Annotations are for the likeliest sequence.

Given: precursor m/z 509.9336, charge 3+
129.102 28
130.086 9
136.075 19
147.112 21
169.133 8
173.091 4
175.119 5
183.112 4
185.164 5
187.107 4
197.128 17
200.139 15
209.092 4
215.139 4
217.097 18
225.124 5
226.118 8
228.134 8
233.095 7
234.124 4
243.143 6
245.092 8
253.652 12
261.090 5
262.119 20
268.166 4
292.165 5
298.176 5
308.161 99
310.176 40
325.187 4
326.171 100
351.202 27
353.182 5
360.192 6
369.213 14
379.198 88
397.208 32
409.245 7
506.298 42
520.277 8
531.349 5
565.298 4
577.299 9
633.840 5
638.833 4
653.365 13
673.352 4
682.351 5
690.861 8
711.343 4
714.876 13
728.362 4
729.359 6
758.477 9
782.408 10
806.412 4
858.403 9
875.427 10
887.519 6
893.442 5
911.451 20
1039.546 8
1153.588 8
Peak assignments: no assignments
Rank 1: unknown
Observed mass: 1526.779 Da

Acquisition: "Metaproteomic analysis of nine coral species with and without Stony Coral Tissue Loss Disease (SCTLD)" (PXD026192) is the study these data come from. Experimental condition: organism: Dichocoenia stokesii; material: coral nubbin (tissue with skeleton). Enzyme used for proteolysis: trypsin. The mass spectrometer used for acquisition was Orbitrap Fusion Lumos.